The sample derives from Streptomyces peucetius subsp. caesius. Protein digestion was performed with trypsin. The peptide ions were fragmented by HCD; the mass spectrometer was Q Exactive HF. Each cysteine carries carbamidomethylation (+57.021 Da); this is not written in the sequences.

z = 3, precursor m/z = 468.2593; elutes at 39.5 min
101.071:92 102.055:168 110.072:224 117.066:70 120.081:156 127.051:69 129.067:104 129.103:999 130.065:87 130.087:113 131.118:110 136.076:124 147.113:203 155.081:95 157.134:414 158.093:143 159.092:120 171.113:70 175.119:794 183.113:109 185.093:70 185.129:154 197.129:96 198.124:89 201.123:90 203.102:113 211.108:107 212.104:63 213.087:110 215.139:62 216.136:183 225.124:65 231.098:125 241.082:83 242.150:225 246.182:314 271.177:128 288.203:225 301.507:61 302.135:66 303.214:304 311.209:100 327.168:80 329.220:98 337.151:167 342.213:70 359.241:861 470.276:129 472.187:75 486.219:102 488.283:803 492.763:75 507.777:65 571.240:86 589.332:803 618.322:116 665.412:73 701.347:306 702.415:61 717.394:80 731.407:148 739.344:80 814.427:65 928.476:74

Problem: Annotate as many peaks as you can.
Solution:
m/z 175.12: y1
m/z 288.20: y2
m/z 359.24: y3
m/z 488.28: y4
m/z 589.33: y5
m/z 702.42: y6
m/z 216.14: b2
m/z 329.22: b3
m/z 701.35: b6
m/z 814.43: b7
m/z 158.09: y1-NH3
m/z 271.18: y2-NH3
m/z 342.21: y3-NH3
m/z 470.28: y4-H2O
m/z 928.48: y8-H2O
m/z 198.12: b2-H2O
m/z 311.21: b3-H2O
m/z 157.13: int(AI-CO)
m/z 185.13: int(AI)
m/z 197.13: int(LT-H2O)
m/z 203.10: int(TE-CO)
m/z 213.09: int(TE-H2O)
m/z 215.14: int(LT)
m/z 231.10: int(TE)
m/z 242.15: int(LQ)
m/z 302.14: int(TEA)
m/z 486.22: int(LQED)
m/z 101.07: Q immonium
m/z 102.06: E immonium

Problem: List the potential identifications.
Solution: SKLQEDLTEAIR - 98%

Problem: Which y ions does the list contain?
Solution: y1, y2, y3, y4, y5 and y6.

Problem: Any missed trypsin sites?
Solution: 1 found, after K2.